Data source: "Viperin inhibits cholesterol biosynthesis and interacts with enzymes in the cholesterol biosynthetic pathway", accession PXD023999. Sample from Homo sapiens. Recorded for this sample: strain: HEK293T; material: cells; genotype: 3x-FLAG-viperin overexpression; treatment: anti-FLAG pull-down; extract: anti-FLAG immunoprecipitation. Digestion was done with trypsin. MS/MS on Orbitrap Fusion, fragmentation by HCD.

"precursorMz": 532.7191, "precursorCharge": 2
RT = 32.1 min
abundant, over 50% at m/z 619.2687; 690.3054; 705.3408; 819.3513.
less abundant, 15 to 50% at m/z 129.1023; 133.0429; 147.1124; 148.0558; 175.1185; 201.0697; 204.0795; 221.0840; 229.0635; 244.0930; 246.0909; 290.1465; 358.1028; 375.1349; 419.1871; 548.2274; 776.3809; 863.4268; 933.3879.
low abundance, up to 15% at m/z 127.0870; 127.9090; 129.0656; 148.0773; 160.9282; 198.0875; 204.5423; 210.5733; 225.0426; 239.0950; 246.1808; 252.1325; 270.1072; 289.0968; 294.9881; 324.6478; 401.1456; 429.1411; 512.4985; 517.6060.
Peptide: MNEAAEEDR [very high]
Molecular formula: C40H65N13O19S | Precursor error: -0.4 ppm | Intensity explained: 55% | Taxon: Homo sapiens
Peak labels: 175.1185 is y1, 229.0635 is b2-NH3, 244.0930 is int(NE), 246.0909 is b2, 290.1465 is y2, 358.1028 is b3-NH3, 375.1349 is b3, 419.1871 is y3, 429.1411 is b4-NH3, 548.2274 is y4, 619.2687 is y5, 690.3054 is y6, 819.3513 is y7, 933.3879 is y8